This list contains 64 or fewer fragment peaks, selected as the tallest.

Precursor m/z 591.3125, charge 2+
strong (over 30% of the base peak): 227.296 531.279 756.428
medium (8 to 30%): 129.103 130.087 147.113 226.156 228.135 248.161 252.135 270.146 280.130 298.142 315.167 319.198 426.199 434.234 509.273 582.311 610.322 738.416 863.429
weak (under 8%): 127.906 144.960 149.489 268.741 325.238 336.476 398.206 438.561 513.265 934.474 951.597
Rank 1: [Gln->pyro-Glu]-QSVQPKPDATK
How sure: very strong
PTMs: cyclisation to pyroglutamate on the N-terminus
Elemental formula: C51H84N14O18
Calculated mass: 1180.6088 Da
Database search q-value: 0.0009
Neutral mass: 1180.610 Da
Residues whose order the peaks leave open: Q1-V3, P5-K6, P7-D8
What each peak is: 147.113 [y1 +K], 248.161 [y2 +T], 319.198 [y3 +A], 531.279 [y5 +PD], 756.428 [y7 +PK], 298.142 [b3 +[Gln->pyro-Glu]-QSV], 426.199 [b4 +Q], 863.429 [b8], 934.474 [b9 +A], 129.103 [y1-H2O], 130.087 [y1-NH3], 513.265 [y5-H2O], 738.416 [y7-H2O], 434.234 [y8-NH3++], 280.130 [b3-H2O], 270.146 [a3], 398.206 [a4], 582.311 [prec-H2O++], 226.156 [int. PK], 228.135 [int. VQ], 315.167 [int. SVQ], 509.273 [int. PKPDA], 610.322 [int. PKPDAT]

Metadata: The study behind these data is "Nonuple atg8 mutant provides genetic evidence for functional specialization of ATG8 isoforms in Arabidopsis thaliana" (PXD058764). Material from Arabidopsis thaliana was analysed. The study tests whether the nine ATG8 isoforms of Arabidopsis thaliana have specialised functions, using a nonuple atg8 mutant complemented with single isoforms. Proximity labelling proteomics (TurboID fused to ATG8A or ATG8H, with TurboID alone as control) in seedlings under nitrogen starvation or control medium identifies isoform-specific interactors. The sample: strain: Col-0; material: seedlings, 7-day-old; extract: streptavidin pull-down of biotinylated proteins, on-bead trypsin digest. Enzymatic digestion was performed using trypsin. The instrument in this experiment was Orbitrap Exploris 480; ions were fragmented by HCD.